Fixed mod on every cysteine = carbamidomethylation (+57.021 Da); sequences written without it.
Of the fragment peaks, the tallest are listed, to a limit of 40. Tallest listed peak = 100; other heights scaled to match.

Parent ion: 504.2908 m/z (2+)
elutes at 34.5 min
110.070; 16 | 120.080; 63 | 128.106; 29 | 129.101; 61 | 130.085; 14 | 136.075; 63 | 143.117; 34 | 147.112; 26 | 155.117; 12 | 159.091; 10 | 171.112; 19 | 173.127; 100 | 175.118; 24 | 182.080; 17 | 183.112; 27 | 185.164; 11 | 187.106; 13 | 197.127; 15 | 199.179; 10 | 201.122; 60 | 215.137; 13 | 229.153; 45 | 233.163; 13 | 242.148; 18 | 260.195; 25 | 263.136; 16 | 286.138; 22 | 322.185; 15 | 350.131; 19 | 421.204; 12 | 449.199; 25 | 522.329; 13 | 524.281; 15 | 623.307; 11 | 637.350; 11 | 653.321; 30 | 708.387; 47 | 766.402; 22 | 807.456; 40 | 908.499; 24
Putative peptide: VTVADYVLK - 99%
Molecular formula: C47H78N10O14 | Mass error: -2.8 ppm | Bonds covered: 7 of 8 | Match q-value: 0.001 | Measured neutral mass: 1006.567 Da
What each peak is:
| m/z | ion |
|---|---|
| 147.112 | y1 |
| 260.195 | y2 |
| 522.329 | y4 |
| 637.350 | y5 |
| 708.387 | y6 |
| 807.456 | y7 |
| 908.499 | y8 |
| 201.122 | b2 |
| 129.101 | y1-H2O |
| 130.085 | y1-NH3 |
| 183.112 | b2-H2O |
| 173.127 | a2 |
| 143.117 | VA-CO internal |
| 171.112 | VA internal |
| 263.136 | YV internal |
| 286.138 | VAD internal |
| 350.131 | ADY internal |
| 449.199 | VADY internal |
| 136.075 | Y immonium |

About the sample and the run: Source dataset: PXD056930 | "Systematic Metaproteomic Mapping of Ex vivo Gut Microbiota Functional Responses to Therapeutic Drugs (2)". Experimental condition: organism: human gut metagenome; material: feces (ex vivo cultured gut microbiota). The enzyme used for digestion was trypsin. Recorded with HCD fragmentation (instrument: Orbitrap Exploris 480).